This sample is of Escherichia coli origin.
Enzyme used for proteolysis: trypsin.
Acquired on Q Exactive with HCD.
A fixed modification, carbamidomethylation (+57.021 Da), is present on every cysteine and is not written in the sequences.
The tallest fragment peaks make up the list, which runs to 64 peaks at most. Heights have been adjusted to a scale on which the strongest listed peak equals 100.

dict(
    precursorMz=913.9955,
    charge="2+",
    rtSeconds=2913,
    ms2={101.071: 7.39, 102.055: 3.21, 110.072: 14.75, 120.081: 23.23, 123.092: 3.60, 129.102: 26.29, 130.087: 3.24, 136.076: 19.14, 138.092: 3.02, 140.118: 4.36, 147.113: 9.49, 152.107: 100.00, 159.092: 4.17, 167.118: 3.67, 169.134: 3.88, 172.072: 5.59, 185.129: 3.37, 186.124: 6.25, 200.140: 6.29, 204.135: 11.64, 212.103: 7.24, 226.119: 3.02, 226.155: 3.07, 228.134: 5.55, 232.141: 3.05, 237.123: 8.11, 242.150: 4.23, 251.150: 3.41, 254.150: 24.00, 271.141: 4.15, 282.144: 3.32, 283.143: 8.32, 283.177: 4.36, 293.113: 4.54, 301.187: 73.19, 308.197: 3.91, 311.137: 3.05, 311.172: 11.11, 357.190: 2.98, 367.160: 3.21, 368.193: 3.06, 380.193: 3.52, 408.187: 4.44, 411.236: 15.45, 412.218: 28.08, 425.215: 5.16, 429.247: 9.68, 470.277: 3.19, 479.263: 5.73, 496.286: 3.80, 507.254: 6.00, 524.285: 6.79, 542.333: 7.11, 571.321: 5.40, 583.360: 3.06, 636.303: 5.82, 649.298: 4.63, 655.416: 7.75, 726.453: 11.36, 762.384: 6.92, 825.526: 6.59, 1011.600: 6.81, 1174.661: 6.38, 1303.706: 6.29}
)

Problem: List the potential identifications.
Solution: GK(cr)GNVEYWVALIQPGK
ID confidence: near certain

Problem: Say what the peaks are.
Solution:
mz,ion
147.113,y1
204.135,y2
301.187,y3
429.247,y4
542.333,y5
655.416,y6
726.453,y7
825.526,y8
1011.600,y9
1174.661,y10
1303.706,y11
254.150,b2
311.172,b3
425.215,b4
524.285,b5
129.102,y1-H2O
130.087,y1-NH3
186.124,y2-H2O
411.236,y4-H2O
412.218,y4-NH3
237.123,b2-NH3
408.187,b4-NH3
507.254,b5-NH3
636.303,b6-NH3
226.155,a2
283.177,a3
496.286,a5
172.072,internal GN
185.129,internal AL
226.119,internal QP
242.150,internal IQ
271.141,internal GNV
293.113,internal EY
357.190,internal WVA
368.193,internal K(cr)GN
470.277,internal WVAL
101.071,imm(Q)
102.055,imm(E)
136.076,imm(Y)
159.092,imm(W)